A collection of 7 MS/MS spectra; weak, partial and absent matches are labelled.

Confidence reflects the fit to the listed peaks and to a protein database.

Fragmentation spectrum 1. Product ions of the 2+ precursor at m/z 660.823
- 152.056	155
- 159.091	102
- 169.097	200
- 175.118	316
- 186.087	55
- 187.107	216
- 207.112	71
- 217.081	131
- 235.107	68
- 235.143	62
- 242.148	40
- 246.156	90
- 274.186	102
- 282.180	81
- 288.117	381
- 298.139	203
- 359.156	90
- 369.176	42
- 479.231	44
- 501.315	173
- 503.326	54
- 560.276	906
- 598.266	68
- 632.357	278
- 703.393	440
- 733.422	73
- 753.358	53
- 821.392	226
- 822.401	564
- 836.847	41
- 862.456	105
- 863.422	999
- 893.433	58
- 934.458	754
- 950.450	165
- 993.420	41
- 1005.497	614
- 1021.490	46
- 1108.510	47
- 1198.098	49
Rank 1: VSEAAC[+57.0215]AMNIVR (secure)
PTMs: carbamidomethylation on C6
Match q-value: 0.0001
Order not shown by the fragments: V1-S2, N9-I10
Interpreted peaks:
175.118  y1
274.186  y2
501.315  y4
632.357  y5
703.393  y6
863.422  y7
934.458  y8
1005.497  y9
187.107  b2
169.097  b2-18
298.139  b3-18
369.176  b4-18
217.081  int SE
288.117  int SEA
359.156  int SEAA

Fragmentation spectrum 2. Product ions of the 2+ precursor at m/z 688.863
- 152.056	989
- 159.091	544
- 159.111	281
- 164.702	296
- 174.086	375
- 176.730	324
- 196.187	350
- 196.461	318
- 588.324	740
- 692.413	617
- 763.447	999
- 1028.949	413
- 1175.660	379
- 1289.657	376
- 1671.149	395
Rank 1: NSPDSLASLLFGR (probable)
PTMs: none
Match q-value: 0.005
Order not shown by the fragments: N1-S2, P3-L6, S8-R13
Interpreted peaks:
692.413  y6
763.447  y7
1175.660  y11
588.324  y11(2+)
174.086  a2

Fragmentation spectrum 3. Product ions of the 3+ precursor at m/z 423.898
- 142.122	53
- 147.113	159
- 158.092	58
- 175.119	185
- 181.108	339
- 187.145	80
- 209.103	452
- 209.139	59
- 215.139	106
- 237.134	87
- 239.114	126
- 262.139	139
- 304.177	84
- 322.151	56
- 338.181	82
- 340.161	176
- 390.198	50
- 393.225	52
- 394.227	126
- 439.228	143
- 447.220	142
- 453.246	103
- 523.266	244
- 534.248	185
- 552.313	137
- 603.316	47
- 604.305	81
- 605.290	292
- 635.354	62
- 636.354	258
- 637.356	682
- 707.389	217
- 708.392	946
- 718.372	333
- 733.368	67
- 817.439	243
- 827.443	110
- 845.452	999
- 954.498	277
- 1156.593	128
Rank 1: ITTHVLASGGADK (secure)
PTMs: none
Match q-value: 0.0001
Order not shown by the fragments: G10-A11
Interpreted peaks:
147.113  y1
262.139  y2
390.198  y4
447.220  y5
534.248  y6
605.290  y7
718.372  y8
817.439  y9
954.498  y10
1156.593  y12
215.139  b2
453.246  b4
552.313  b5
187.145  a2
322.151  int TTH-18
338.181  int THV
340.161  int TTH
439.228  int TTHV

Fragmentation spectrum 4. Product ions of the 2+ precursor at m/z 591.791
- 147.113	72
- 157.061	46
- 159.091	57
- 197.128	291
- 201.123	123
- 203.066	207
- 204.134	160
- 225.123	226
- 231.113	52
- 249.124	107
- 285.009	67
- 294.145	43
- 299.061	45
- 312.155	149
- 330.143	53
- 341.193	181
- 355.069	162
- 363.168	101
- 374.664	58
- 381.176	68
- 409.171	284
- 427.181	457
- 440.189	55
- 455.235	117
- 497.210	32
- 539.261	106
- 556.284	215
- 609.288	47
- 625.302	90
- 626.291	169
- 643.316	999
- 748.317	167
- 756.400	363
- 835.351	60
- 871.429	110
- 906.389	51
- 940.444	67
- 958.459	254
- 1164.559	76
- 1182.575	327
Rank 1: [-17.0265]-QLSDLSTNHGK (secure)
PTMs: cyclisation to pyroglutamate on the N-terminus
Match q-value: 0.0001
Order not shown by the fragments: Q1-L2
Interpreted peaks:
147.113  y1
204.134  y2
341.193  y3
455.235  y4
556.284  y5
643.316  y6
756.400  y7
871.429  y8
958.459  y9
225.123  b2
312.155  b3
427.181  b4
539.261  y5-17
625.302  y6-18
626.291  y6-17
940.444  y9-18
294.145  b3-18
409.171  b4-18
609.288  b6-18
197.128  a2
1182.575  precursor
201.123  int LS
203.066  int SD
440.189  int STNH

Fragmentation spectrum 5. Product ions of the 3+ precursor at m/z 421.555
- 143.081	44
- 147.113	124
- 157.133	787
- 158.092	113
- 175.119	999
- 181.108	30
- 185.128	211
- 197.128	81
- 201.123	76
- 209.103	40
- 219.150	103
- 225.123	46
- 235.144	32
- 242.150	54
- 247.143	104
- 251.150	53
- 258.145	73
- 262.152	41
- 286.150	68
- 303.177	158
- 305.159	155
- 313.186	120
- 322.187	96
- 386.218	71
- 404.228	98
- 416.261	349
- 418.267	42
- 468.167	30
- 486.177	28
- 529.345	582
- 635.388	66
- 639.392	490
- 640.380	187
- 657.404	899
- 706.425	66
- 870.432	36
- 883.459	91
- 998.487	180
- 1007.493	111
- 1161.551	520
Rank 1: AAIHAYFDVQK (favoured)
Interpreted peaks:
147.113  y1
870.432  y7
1007.493  y8
143.081  b2
258.145  y2-17
305.159  b6-18(2+)

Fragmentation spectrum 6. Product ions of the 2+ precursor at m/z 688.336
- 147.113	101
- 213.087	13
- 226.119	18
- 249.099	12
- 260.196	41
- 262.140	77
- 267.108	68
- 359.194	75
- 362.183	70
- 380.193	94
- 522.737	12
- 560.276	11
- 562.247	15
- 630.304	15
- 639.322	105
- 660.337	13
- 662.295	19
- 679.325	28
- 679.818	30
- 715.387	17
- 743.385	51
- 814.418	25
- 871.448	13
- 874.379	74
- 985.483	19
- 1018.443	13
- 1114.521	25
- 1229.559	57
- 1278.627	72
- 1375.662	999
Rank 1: RC[+57.0215]IEALAGNEDK (secure)
PTMs: carbamidomethylation on C2
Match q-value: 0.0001
Order not shown by the fragments: R1-A5
Interpreted peaks:
147.113  y1
262.140  y2
562.247  y5
630.304  b5
743.385  b6
814.418  b7
871.448  b8
985.483  b9
1114.521  b10
1229.559  b11
715.387  a6
679.325  precursor-18(2+)
679.818  precursor-17(2+)
1375.662  precursor

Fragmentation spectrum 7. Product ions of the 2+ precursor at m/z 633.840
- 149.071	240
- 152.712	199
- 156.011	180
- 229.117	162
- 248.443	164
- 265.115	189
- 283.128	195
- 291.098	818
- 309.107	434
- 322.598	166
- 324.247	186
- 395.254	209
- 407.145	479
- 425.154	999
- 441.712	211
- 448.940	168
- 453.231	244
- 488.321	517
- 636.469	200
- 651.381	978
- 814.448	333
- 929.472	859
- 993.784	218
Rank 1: [-17.0265]-QILDYYSIIR (probable)
PTMs: cyclisation to pyroglutamate on the N-terminus
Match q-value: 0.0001
Order not shown by the fragments: Q1-L3, S7-R10
Interpreted peaks:
488.321  y4
651.381  y5
814.448  y6
929.472  y7
453.231  b4

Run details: Organism of origin: Caenorhabditis elegans. Whole-worm lysate pulldown with biotinylated modified RNA baits; TCEP reduction, iodoacetamide alkylation, Lys-C/trypsin digestion, C18 desalting; nano RP-LC (50 cm EASY-Spray C18, 4 h gradient) on Q Exactive, DDA top-15 HCD; MaxQuant, iBAQ. The proteins had been digested by trypsin. Source instrument: Q Exactive. Charge deconvolution was applied to those fragments whose charge was readable.